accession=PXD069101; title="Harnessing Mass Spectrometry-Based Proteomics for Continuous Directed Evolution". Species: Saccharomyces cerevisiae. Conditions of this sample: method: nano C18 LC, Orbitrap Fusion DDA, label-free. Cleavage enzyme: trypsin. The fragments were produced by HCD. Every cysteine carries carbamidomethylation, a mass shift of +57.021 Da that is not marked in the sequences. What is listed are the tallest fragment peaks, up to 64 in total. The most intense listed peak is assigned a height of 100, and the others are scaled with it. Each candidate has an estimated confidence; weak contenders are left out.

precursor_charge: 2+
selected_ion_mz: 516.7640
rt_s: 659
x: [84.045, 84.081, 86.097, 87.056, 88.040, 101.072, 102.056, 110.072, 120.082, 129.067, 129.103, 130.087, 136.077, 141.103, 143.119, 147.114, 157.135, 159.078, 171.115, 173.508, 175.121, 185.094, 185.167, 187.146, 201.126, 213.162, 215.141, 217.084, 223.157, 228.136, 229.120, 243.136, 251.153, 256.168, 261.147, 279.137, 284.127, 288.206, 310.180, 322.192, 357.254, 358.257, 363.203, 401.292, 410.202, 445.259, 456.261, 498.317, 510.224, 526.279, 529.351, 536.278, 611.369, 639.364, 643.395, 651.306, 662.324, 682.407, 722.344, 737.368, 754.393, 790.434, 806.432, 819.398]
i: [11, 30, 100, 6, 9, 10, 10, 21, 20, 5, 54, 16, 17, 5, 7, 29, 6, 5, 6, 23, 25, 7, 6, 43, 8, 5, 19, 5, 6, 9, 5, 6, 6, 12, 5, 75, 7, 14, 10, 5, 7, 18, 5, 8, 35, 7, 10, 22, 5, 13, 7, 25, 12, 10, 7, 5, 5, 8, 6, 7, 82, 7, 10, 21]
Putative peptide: TNDFVPPSR (90%)
Modifications: none; Molecular formula: C45H69N13O15; Theoretical neutral mass: 1031.5036 Da; Error: +9.5 ppm; Bonds covered: 2 of 8; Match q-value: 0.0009; Protein's organism: Saccharomyces cerevisiae; Neutral mass: 1031.513 Da; Residues the ladder does not order: T1-V5, P6-S8
What each peak is: 87.06 = Imm-N, 88.04 = Imm-D, 120.08 = Imm-F, 175.12 = y(1), 456.26 = y(4)